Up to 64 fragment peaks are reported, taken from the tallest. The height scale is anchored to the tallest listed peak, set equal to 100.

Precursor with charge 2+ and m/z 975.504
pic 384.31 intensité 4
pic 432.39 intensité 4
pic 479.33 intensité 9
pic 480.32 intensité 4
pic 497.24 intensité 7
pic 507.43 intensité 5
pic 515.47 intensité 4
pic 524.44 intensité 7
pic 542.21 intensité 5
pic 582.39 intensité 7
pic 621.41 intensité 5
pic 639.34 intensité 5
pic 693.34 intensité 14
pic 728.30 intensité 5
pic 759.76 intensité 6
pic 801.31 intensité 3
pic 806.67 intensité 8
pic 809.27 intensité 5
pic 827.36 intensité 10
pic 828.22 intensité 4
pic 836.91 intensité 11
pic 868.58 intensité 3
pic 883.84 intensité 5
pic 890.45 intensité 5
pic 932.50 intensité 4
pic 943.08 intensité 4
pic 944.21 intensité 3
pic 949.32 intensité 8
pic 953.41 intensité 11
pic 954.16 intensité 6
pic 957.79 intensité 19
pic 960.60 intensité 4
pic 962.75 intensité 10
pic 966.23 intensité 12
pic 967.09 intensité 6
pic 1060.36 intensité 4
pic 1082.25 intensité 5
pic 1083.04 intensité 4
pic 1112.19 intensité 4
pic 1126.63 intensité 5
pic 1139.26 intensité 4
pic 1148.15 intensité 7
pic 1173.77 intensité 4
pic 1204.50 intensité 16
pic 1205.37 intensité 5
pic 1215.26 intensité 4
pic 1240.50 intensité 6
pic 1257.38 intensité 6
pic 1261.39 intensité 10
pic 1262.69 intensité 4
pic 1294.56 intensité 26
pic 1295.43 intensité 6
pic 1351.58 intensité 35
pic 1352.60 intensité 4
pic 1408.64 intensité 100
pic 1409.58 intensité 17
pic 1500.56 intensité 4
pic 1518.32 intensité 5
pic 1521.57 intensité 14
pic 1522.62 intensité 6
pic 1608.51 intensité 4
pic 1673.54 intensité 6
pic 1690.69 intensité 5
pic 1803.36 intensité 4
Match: LGGNSIGGPDEFINFTAIK
Posterior probability: 0.99
Next best: none found
Bond coverage: 8 of 18
Peaks accounted for:
y6 693.34
y8 953.41
y11 1294.56
y12 1351.58
y13 1408.64
y14 1521.57
y17++ 890.45
b6 542.21
b13 1257.38
b17 1690.69
b13-NH3 1240.50
b15-H2O 1500.56
p-H2O++ 966.23
y11 isotope 1295.43
y12 isotope 1352.60
y13 isotope 1409.58
y14 isotope 1522.62

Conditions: Organisms in this study: Bathymodiolus thermophilus and Bathymodiolus azoricus. The sample: material: gill tissue. Proteolysis: trypsin. The fragment scans are low resolution (about ±0.5 m/z).